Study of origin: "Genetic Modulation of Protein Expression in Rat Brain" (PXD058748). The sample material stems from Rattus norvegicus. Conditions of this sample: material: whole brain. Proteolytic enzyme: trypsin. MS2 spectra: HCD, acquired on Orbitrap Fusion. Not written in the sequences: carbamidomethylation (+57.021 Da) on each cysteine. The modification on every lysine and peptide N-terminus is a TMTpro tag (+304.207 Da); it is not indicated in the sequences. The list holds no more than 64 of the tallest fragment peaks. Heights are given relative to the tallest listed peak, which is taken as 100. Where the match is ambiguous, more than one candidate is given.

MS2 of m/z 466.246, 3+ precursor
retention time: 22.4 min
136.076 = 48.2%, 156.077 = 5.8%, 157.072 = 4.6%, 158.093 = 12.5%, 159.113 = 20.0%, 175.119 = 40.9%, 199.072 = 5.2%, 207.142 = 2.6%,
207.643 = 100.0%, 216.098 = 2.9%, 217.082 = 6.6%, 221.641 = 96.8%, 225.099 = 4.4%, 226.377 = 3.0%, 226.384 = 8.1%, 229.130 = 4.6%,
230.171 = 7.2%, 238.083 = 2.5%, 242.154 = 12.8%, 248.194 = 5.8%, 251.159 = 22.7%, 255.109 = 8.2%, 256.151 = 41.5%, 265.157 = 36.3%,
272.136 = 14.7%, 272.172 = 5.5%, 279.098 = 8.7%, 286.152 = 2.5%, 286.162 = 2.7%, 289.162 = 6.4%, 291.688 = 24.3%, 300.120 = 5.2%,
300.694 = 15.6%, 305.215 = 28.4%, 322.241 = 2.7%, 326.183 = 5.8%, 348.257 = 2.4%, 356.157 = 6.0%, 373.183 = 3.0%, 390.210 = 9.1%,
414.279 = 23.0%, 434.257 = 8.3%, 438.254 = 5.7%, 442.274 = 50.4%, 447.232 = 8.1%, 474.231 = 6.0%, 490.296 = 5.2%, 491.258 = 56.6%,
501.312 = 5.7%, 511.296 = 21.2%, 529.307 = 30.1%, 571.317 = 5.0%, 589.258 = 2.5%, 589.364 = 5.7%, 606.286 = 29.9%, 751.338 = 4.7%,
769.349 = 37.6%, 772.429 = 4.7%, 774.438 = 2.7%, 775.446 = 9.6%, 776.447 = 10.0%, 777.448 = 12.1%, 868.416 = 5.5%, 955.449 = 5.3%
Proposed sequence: HSVYDTTNR [firm, 99%]
Chemical formula: C53[13C]7H94N16[15N]2O20
Calculated mass: 1395.7067 Da
Matched intensity: 64%
Bond coverage: 8 of 8
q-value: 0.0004
Observed mass: 1395.716 Da
Order not fixed by the main ion series: none
Assigned peaks: 175.119 = y_1, 289.162 = y_2, 390.210 = y_3, 491.258 = y_4, 606.286 = y_5, 769.349 = y_6, 868.416 = y_7, 955.449 = y_8, 442.274 = b_1, 221.641 = b_1++, 529.307 = b_2, 265.157 = b_2++, 158.093 = y_1-NH3, 272.136 = y_2-NH3, 373.183 = y_3-NH3, 474.231 = y_4-NH3, 589.258 = y_5-NH3, 751.338 = y_6-H2O, 511.296 = b_2-H2O, 256.151 = b_2-H2O++, 414.279 = a_1, 501.312 = a_2, 199.072 = int. DT-H2O, 216.098 = int. TN, 217.082 = int. DT, 279.098 = int. YD, 136.076 = immonium Y, 305.215 = cleaved tag